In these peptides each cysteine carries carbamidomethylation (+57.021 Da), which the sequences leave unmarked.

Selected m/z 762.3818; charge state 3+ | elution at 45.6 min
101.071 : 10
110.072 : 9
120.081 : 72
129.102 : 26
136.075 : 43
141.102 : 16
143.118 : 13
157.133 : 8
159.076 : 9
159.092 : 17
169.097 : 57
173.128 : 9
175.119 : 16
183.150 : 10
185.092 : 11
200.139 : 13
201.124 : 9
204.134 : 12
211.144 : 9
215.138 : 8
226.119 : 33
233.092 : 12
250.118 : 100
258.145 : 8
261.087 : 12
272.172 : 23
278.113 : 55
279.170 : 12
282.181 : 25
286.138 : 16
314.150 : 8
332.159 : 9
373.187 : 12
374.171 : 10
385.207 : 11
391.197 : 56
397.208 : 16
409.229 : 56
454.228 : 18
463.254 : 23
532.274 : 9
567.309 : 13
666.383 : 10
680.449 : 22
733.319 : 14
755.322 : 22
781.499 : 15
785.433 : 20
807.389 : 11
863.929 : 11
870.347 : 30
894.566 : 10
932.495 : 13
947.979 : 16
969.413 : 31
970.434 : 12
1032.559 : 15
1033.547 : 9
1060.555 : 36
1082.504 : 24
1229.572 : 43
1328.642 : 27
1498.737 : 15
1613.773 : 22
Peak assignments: Imm-H at 110.072, Imm-F at 120.081, Imm-Y at 136.075, int(PA-CO) at 141.102, int(PA) at 169.097, y1+ at 175.119, int(LP-CO) at 183.150, int(LP) at 211.144, a2+ at 250.118, b2-NH3+ at 261.087, y2+ at 272.172, b2+ at 278.113, int(LPA) at 282.181, int(IN[Deamidated]G) at 286.138, b3-H2O+ at 373.187, b3-NH3+ at 374.171, int(N[Deamidated]GIV) at 385.207, b3+ at 391.197, int(PAIN[Deamidated]) at 397.208, y3+ at 409.229, int(PAIN[Deamidated]G) at 454.228, int(PAIN[Deamidated]GI) at 567.309, y6+ at 755.322, y14++ at 807.389, y15++ at 863.929, y7+ at 870.347, y17++ at 947.979, y8+ at 969.413, y9+ at 1082.504, y10+ at 1229.572, y11+ at 1328.642, y13+ at 1498.737, y14+ at 1613.773
Interpretation: NYLPAIN[Deamidated]GIVFLVDCADHPR (prob. 98%)
Formula: C103H157N27O30S; Theoretical neutral mass: 2284.1310 Da; Precursor mass error: -3.3 ppm; Explained intensity: 68%; Taxon: Equus caballus; Precursor neutral mass: 2284.124 Da

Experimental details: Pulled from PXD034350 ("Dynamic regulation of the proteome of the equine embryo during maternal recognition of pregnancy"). The specimen is from Equus caballus. The study examines how the proteome and transcriptome of the equine embryo change during maternal recognition of pregnancy. Embryos were collected by uterine flushing from mares on days 10 to 13 after ovulation, and proteins were compared mainly between small (≤5 mm) and large (≥7 mm) embryos. Recorded for this sample: material: embryo (conceptus). Protein digestion was performed with trypsin. Acquisition: HCD on Q Exactive HF.